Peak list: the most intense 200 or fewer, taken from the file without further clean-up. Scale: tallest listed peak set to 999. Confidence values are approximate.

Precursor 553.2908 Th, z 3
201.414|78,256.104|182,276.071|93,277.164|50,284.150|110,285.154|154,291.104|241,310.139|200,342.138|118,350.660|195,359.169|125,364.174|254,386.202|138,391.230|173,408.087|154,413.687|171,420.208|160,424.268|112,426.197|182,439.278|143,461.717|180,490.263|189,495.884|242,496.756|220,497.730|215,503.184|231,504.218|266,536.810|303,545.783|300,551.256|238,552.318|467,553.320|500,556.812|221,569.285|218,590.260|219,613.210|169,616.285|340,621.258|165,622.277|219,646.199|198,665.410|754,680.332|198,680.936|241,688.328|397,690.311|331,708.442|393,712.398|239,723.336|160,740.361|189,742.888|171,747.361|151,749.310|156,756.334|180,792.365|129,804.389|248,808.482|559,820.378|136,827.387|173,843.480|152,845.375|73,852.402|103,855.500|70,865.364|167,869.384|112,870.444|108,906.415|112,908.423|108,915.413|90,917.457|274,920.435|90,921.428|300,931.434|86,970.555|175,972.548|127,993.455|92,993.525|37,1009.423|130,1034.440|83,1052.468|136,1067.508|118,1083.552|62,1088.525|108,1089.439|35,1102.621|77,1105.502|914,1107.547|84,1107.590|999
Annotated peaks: [(688.328, "y5"), (426.197, "y6++"), (461.717, "y7++"), (993.455, "y8"), (424.268, "b4"), (665.410, "b6"), (970.555, "b9"), (1107.590, "b10"), (545.783, "b10-NH3++")]
Call: ARPVQIAAYHMLC(+57.02)K (90%)
Mods: carbamidomethylation on C13
Chemical formula: C73H120N22O18S2
Calculated monoisotopic mass: 1656.8592 Da
Intensity explained: 18%
Backbone bonds with an ion: 6 of 13
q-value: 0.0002
Organism: Mus musculus
Precursor neutral mass: 1656.851 Da

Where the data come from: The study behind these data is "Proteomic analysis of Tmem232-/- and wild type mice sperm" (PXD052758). Source species: Mus musculus. Sample conditions: material: sperm from caudal epididymis; time: 8 weeks old; multiplexed genotypes: Tmem232 knockout and wild type. Peptides were produced with trypsin as the protease. Data acquired on timsTOF Pro. Processing: isotope clusters collapsed and converted to charge 1; other peaks left as measured.